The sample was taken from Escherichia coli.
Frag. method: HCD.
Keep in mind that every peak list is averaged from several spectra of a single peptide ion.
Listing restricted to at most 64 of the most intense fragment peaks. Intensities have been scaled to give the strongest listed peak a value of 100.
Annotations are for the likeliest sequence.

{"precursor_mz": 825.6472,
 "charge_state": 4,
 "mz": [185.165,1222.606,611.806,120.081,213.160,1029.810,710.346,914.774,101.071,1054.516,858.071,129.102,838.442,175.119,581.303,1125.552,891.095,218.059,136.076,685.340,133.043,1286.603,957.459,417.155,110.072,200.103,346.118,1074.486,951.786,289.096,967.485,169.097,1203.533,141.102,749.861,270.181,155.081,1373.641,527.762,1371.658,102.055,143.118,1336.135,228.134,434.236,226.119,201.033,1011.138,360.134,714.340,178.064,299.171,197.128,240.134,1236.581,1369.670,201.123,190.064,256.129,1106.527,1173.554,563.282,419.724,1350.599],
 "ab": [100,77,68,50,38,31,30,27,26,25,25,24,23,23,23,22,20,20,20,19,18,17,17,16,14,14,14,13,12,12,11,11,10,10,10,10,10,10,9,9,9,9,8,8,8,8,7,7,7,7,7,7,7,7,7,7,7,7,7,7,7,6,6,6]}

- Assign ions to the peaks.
  175.119 [y1]; 434.236 [y4]; 581.303 [y5]; 710.346 [y6]; 838.442 [y7]; 419.724 [y7(2+)]; 967.485 [y8]; 1054.516 [y9]; 527.762 [y9(2+)]; 1125.552 [y10]; 563.282 [y10(2+)]; 1222.606 [y11]; 611.806 [y11(2+)]; 1369.670 [y12]; 685.340 [y12(2+)]; 749.861 [y13(2+)]; 714.340 [y18(3+)]; 1106.527 [y19(2+)]; 1286.603 [y22(2+)]; 858.071 [y22(3+)]; 1336.135 [y23(2+)]; 891.095 [y23(3+)]; 1371.658 [y24(2+)]; 914.774 [y24(3+)]; 957.459 [y25(3+)]; 1029.810 [y27(3+)]; 213.160 [b2]; 270.181 [b3]; 185.165 [a2]; 141.102 [internal-PA-28]; 169.097 [internal-PA]; 190.064 [internal-GC(cam)-28]; 200.103 [internal-QA]; 201.123 [internal-VT]; 218.059 [internal-GC(cam)]; 256.129 [internal-PAS]; 289.096 [internal-C(cam)Q]; 299.171 [internal-QAV]; 346.118 [internal-GC(cam)Q]; 360.134 [internal-C(cam)QA]; 417.155 [internal-GC(cam)QA]; 101.071 [imm. Q]; 102.055 [imm. E]; 120.081 [imm. F]; 133.043 [imm. C(cam)]

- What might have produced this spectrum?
  1. VLGC(cam)QAVTC(cam)VAREELDEFPASEKEFTSAR (99%)

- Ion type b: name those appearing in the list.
  b2 and b3.

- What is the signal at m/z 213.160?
  m/z 213.160 = b2; the first 2 residues (VL), charge 1+.

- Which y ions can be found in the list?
  y1, y4, y5, y6, y7, y8, y9, y10, y11, y12, y13, y18, y19, y22, y23, y24, y25 and y27.